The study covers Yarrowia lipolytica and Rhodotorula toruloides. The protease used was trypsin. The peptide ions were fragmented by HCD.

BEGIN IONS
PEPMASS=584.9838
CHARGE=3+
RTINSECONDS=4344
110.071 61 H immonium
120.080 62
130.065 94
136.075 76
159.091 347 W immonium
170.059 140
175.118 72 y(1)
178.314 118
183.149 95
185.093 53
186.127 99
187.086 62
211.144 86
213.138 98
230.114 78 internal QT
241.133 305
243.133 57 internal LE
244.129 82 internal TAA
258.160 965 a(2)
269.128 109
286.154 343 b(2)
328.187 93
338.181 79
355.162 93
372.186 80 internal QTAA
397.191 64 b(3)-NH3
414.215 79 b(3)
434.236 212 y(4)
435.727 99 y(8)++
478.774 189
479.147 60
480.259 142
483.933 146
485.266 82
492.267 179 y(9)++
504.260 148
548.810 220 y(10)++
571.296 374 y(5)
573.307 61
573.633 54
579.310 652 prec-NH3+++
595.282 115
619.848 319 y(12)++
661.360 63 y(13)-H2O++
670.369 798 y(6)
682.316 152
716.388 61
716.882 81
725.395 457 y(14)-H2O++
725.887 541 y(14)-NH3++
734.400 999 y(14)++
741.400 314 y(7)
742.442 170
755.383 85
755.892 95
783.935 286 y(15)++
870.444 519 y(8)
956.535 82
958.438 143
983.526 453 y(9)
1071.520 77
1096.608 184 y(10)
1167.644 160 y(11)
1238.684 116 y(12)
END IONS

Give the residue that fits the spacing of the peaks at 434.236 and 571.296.
The residue matching the gap of 137.060 is histidine (H), residue mass 137.059.

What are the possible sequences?
WVQTAALLEAVHSATR
Estimated confidence: confident, 99%

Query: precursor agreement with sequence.
The calculated value is m/z 584.9846, and the resulting error is -1.3 ppm.